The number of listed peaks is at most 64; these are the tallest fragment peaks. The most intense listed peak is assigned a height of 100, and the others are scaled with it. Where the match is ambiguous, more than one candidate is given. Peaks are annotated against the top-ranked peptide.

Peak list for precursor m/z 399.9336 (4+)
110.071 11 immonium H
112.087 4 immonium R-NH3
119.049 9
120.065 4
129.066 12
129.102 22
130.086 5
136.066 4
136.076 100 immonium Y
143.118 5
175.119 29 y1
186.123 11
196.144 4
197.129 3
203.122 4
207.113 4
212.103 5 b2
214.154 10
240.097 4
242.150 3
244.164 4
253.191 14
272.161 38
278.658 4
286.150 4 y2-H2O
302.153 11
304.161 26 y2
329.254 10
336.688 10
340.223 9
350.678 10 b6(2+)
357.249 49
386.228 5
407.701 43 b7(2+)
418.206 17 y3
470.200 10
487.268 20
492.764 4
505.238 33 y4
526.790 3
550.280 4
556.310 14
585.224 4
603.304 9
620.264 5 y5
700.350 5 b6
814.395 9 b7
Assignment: NPHHTLNYDSNER
Confidence: very strong, 99%
Modifications: none; Chemical formula: C66H97N23O24; Precursor mass error: -1.5 ppm; Explained intensity: 48%; Bond coverage: 8 of 12; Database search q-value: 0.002; Protein match: A-kinase anchor protein SPHKAP (Sphkap, Q6NSW3); Organism: Mus musculus; Order not fixed by the main ion series: N1-P2, H3-L6

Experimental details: Source species: Mus musculus. The peptides come from proteins digested with trypsin. Mass spectrometer used: Q Exactive.